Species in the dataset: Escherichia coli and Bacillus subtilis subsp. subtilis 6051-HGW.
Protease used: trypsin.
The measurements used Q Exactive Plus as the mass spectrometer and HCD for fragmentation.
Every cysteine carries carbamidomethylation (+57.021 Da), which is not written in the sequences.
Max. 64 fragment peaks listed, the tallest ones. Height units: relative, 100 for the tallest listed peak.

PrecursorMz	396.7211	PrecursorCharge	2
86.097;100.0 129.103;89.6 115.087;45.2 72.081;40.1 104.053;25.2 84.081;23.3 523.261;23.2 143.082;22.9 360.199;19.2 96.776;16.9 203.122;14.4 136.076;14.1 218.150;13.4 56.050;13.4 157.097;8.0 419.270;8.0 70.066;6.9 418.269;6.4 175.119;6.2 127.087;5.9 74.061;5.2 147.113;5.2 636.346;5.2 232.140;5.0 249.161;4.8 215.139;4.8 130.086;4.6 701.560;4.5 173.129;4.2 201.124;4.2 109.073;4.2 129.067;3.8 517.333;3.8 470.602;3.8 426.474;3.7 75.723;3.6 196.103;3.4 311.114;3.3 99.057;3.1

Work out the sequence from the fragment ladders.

A precursor at m/z 396.7211 with charge 2+ means a neutral mass of 791.428 Da.

y ladder from the C-terminus, baseline water + proton = 19.018:
y1 175.119: +156.101 = R
y2 232.140: +57.021 = G
y3 360.199: +128.059 = Q
y4 523.261: +163.062 = Y
y5 636.346: +113.085 = L/I
Subtract the last y ion from the whole peptide (MH+): 156.09 = a gap, perhaps R, or G + V

What the steps support is <gap 156.09>LYQGR; they leave the rest open. I and L are not distinguished.

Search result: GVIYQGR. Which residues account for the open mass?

156.09 Da is GV, whose residues add up to 156.090.
Peptide mass: 791.429 Da (calculated).

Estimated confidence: almost certain
Ion assignments: 72.081 is immonium V, 86.097 is immonium L/I, 129.103 is a2+, 136.076 is immonium Y, 157.097 is b2+, 175.119 is y1+, 232.140 is y2+, 360.199 is y3+, 523.261 is y4+, 636.346 is y5+